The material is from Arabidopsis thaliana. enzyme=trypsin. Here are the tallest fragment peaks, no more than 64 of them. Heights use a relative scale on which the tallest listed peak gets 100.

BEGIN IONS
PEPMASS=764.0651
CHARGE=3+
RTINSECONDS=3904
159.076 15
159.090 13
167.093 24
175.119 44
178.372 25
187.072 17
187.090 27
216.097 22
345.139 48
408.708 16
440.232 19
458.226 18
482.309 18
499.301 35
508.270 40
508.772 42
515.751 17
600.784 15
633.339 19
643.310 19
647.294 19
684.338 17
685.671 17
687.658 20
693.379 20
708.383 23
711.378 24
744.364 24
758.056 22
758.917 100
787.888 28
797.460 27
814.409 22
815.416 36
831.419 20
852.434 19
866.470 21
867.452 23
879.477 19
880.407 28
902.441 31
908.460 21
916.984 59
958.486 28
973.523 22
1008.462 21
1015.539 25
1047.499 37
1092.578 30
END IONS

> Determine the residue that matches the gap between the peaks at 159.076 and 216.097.
gap=57.021; residue=glycine (G); residue mass=57.021

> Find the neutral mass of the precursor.
Result 2289.173 Da; calc: (m/z − 1.00728) × 3.

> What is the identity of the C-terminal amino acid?
R, arginine.

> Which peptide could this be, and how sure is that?
TGGEITSQPVEVNVVSH[Carbamidomethyl]PVQR [0.90]

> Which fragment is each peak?
y1 (175.119) | y4 (499.301) | y5 (693.379) | y7 (879.477) | y9 (1092.578) | y13++ (758.917) | y15++ (866.470) | y16++ (916.984) | y17++ (973.523) | y19+++ (711.378) | b2 (159.076) | b3 (216.097) | b4 (345.139) | b5 (458.226) | y16-NH3++ (908.460) | precursor-H2O+++ (758.056)